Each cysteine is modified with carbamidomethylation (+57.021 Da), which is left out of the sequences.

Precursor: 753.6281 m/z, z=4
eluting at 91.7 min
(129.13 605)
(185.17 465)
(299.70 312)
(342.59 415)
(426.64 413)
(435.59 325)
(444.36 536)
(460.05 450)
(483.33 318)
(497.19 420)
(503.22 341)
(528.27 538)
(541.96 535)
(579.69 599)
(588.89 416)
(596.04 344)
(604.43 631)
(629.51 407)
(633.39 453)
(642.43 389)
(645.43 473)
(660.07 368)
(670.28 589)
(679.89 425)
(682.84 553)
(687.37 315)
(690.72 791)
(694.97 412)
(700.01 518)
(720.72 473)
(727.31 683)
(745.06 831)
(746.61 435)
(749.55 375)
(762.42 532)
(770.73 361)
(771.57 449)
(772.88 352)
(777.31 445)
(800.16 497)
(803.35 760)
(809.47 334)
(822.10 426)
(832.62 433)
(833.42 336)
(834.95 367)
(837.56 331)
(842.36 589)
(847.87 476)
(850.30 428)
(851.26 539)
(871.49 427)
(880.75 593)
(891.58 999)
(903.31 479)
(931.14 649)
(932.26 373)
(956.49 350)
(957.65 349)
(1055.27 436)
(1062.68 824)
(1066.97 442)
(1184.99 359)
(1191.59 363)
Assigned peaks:
604.43 y6+
762.42 y8+
891.58 y9+
777.31 y15++
956.49 y18++
444.36 b4+
771.57 b7+
749.55 p-H2O++++
Best hit: QDVTAQQVETMVETYKGVIETGGGTIEK, fairly confident, 85%
Modifications: none; Monoisotopic mass: 3010.4805 Da; Mass error: +0.9 ppm; Share of listed intensity explained: 14%; Backbone bonds with an ion: 7 of 27; Protein: Small ribosomal subunit protein bS6 (rpsF, A9W8G4); Species: Methylorubrum extorquens; Precursor neutral mass: 3010.483 Da

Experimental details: The sample was prepared from Methylorubrum extorquens PA1. Experimental condition: strain: PA1; material: bacterial cells. Peptides were produced with trypsin as the protease. Run on Orbitrap Fusion, fragmented with HCD. Fragments were measured at unit resolution, so match them within 0.5 m/z.